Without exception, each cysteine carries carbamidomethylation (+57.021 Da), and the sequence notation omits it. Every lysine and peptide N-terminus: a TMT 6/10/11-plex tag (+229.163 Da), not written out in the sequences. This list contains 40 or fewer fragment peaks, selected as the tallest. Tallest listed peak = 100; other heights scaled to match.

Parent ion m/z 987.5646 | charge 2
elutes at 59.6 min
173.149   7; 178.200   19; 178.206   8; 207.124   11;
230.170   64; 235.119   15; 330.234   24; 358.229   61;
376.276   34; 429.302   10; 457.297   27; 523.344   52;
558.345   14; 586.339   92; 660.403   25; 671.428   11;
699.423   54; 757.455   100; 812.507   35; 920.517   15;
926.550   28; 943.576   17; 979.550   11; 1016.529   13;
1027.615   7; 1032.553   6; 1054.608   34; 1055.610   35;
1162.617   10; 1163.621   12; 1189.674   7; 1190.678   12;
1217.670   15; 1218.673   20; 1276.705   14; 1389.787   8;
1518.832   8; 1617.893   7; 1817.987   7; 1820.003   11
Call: QVEILNQYPHFK (firm, 99%)
Formula: C87[13C]8H146N20[15N]2O23 | Precursor mass error: +0.3 ppm | Bonds covered: 11 of 11 | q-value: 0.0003 | Residues whose order the peaks leave open: none
Explained peaks: 757.46 = y(4)+, 586.34 = b(3)+, 230.17 = cleaved tag, 358.23 = b(1)+, 699.42 = b(4)+, 523.34 = y(2)+, 812.51 = b(5)+, 1055.61 = b(7)+ 13C, 1054.61 = b(7)+, 376.28 = y(1)+, 926.55 = b(6)+, 457.30 = b(2)+, 660.40 = y(3)+, 330.23 = a(1)+, 1218.67 = b(8)+ 13C, 235.12 = int(PH), 920.52 = y(5)+, 1217.67 = b(8)+, 558.35 = a(3)+, 1163.62 = y(7)+ 13C, 207.12 = int(PH-CO), 671.43 = a(4)+, 1162.62 = y(7)+, 429.30 = a(2)+, 1189.67 = a(8)+

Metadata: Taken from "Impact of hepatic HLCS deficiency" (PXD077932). The sample comes from Mus musculus. The sample: run type: fraction series; material: liver; genotype: Hlcs floxed; time: 24 h fasted; tmt mix: eGFP-injected control and iCre-injected Hlcs liver knockout; fraction: 9. Cleavage enzyme: trypsin. Instrument: Orbitrap Fusion Lumos; fragmentation: HCD.